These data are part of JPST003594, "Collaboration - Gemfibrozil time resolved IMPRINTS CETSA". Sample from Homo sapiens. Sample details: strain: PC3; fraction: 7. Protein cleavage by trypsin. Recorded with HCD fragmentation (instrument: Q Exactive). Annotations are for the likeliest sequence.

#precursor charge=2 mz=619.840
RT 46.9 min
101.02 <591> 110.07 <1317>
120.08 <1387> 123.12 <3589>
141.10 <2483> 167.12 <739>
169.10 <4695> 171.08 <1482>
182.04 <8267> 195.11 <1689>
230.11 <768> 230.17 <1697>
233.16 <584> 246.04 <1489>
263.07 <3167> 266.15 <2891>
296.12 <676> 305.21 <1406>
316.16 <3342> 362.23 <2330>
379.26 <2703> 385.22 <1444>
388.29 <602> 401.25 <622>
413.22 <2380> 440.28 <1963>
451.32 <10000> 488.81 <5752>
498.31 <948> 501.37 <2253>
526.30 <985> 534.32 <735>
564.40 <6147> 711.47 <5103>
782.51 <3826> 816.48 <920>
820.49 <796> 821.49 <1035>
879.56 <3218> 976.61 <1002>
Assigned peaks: immonium F (120.08), int(PA-CO) (141.10), int(PP-CO) (167.12), int(PA) (169.10), int(PP) (195.11), b2 (263.07), int(PPA) (266.15), b3-CH4SO (296.12), tag ion (305.21), int(PAF) (316.16), int(PPAF) (413.22), y5(2+) (440.28), y1 (451.32), y6(2+) (488.81), int(PPAFI) (526.30), y2 (564.40), y3 (711.47), y4 (782.51), y5 (879.56), y6 (976.61)
Candidate: DM(+15.99)PPAFIK(+304.21)
Estimated confidence: firm
Alternative assignments: none found
Elemental formula: C51[13C]7H92N10[15N]2O15S
Theoretical neutral mass: 1237.6701 Da
Explained intensity: 65%
Bonds covered: 6 of 7
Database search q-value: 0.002
Measured neutral mass: 1237.665 Da
Order taken from the database: D1-M2